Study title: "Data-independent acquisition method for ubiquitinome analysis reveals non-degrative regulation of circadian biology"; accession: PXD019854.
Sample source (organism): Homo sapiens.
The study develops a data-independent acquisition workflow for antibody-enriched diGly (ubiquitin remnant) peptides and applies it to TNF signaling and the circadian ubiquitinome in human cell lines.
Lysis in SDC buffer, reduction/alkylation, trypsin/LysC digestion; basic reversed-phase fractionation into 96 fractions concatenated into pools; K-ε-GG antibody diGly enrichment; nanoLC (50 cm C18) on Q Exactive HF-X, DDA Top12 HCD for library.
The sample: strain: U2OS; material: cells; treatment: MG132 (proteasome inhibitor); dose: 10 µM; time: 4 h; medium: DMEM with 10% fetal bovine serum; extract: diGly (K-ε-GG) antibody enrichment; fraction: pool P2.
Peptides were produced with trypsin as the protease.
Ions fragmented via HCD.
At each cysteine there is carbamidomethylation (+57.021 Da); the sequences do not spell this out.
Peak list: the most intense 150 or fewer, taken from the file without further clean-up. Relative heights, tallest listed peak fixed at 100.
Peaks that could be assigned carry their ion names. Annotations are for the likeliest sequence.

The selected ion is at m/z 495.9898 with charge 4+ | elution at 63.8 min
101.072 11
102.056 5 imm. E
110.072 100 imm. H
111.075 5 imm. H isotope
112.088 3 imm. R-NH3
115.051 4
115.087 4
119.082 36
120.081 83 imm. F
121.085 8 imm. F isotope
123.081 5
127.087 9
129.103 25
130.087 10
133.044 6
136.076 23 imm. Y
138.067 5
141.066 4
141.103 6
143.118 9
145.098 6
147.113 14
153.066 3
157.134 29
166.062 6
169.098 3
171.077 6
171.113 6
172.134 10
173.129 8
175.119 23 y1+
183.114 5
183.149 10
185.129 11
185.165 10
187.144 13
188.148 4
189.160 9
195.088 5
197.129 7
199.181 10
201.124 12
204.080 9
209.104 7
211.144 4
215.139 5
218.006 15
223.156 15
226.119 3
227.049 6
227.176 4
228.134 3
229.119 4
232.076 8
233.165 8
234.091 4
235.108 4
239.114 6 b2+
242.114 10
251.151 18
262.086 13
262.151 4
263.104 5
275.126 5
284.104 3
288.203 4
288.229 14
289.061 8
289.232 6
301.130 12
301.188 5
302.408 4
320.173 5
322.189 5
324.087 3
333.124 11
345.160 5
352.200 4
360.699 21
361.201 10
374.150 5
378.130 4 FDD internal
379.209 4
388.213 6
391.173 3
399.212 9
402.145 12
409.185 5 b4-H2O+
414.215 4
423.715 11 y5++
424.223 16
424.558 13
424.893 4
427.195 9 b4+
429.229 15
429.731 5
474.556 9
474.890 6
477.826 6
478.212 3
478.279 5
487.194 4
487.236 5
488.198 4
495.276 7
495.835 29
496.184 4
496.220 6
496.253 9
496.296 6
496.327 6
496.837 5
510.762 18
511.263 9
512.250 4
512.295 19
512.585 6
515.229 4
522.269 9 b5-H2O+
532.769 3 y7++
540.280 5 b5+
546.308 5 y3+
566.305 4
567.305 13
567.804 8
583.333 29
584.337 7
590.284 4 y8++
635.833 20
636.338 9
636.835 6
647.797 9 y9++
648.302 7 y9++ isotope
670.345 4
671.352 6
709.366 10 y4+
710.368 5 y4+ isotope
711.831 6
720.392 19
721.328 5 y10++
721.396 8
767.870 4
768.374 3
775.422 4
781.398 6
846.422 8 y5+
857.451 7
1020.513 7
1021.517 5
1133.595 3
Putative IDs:
- HTTSIFDDFAHYEK[GG]R (probable, 90%)
Formula: C88H125N25O28 | Calculated mass: 1979.9126 Da | Cleavages seen: 10 of 14 | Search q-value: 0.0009 | Neutral mass: 1979.930 Da | Residues whose order the peaks leave open: H1-T2, T3-S4, F9-A10, E13-K14